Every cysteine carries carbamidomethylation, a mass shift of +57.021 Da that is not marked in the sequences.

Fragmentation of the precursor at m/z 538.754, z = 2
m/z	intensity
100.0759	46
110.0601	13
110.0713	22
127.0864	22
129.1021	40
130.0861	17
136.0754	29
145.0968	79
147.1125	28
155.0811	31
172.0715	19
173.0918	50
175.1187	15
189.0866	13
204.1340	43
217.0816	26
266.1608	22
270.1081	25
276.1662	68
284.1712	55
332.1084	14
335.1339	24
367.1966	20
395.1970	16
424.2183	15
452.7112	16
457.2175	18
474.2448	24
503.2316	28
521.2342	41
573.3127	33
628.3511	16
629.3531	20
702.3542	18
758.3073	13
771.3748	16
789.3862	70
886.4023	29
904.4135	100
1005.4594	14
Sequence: ATDSEVW(kyn)HK
Probability: 0.90
Modified residues: oxidation to kynurenine on W7
Molecular formula: C46H69N13O17
Intensity explained: 67%
Bonds covered: 8 of 8
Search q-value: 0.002
Measured neutral mass: 1075.493 Da
Fragment annotation: [(110.0713, "immonium H"), (129.1021, "y1-H2O"), (130.0861, "y1-NH3"), (145.0968, "a2"), (147.1125, "y1"), (155.0811, "b2-H2O"), (173.0918, "b2"), (189.0866, "int TD-CO"), (217.0816, "int TD"), (266.1608, "y2-H2O"), (270.1081, "b3-H2O"), (284.1712, "y2"), (332.1084, "int DSE"), (395.1970, "y6^2"), (452.7112, "y7^2"), (457.2175, "y3-NH3"), (474.2448, "y3"), (503.2316, "y8^2"), (573.3127, "y4"), (702.3542, "y5"), (771.3748, "y6-H2O"), (789.3862, "y6"), (886.4023, "y7-H2O"), (904.4135, "y7"), (1005.4594, "y8")]

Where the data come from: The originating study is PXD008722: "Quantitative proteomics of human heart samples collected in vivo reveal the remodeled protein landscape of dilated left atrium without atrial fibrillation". Origin (species): Homo sapiens. Sample details: material: right atrium biopsy; clinical group: mitral valve regurgitation; fraction: 12. Enzyme: trypsin. MS instrument: Q Exactive | fragmentation: HCD.